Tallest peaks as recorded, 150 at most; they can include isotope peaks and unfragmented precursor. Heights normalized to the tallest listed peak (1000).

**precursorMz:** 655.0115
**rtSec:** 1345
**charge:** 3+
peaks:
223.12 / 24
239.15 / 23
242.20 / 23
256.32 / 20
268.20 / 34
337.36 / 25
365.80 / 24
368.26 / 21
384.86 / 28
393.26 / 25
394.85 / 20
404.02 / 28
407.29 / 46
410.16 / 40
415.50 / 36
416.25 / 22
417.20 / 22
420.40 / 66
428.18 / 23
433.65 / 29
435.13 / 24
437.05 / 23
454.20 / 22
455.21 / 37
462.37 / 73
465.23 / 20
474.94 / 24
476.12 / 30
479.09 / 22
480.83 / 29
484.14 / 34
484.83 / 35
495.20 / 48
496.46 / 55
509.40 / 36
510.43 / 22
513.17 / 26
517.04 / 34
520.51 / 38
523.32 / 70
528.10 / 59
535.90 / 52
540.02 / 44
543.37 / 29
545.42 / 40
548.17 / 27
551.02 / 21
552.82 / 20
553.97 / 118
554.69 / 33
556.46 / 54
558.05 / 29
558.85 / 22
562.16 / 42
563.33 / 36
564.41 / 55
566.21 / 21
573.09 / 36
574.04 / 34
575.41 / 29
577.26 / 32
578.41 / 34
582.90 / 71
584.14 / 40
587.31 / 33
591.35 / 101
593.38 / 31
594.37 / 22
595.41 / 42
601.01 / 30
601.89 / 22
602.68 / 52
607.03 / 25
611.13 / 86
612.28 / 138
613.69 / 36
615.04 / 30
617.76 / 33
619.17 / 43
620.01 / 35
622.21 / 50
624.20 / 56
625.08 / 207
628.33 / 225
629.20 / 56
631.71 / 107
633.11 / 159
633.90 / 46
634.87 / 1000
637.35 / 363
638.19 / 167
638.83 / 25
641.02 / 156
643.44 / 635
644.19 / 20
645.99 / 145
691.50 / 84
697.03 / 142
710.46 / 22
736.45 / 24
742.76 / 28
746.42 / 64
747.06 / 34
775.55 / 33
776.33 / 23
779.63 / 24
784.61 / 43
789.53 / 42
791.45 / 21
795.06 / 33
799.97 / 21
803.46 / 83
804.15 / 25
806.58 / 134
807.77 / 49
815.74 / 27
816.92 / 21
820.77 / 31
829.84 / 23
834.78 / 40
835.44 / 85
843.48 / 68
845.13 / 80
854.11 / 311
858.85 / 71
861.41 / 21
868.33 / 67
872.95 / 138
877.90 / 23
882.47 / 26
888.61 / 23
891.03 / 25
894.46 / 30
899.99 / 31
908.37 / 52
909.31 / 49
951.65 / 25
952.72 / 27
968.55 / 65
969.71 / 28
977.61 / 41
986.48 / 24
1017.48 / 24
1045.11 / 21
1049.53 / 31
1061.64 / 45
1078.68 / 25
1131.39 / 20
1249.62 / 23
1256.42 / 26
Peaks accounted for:
  462.37 y4
  691.50 y6
  697.03 y12++
  803.46 y14++
  806.58 y7
  807.77 y7 M+1
  854.11 y15++
  977.61 y8
  986.48 b9
  1078.68 y9
Putative peptide: QQTNVRSATK[+43.0058]DQTTTIK - 90%
Mass error: -0.2 ppm
Share of listed intensity explained: 11%
Bonds covered: 8 of 16
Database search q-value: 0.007
Protein: Large ribosomal subunit assembly factor BipA (bipA, O07631)
Order not shown by the fragments: N4-V5, R6-A8, Q12-T13, T14-K17

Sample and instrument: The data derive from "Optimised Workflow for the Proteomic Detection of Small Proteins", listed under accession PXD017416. The sample was sourced from Bacillus subtilis subsp. subtilis str. 168. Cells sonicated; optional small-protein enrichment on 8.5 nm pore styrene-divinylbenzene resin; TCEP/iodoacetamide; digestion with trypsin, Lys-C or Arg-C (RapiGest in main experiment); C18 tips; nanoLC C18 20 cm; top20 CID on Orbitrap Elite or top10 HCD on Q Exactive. Recorded for this sample: strain: 168 trp+; material: cells; extract: Lys-C digest; method: LTQ Orbitrap Elite, CID. Digest: trypsin. Note that fragmentation was by CID. Fragment m/z values are accurate only to about 0.5.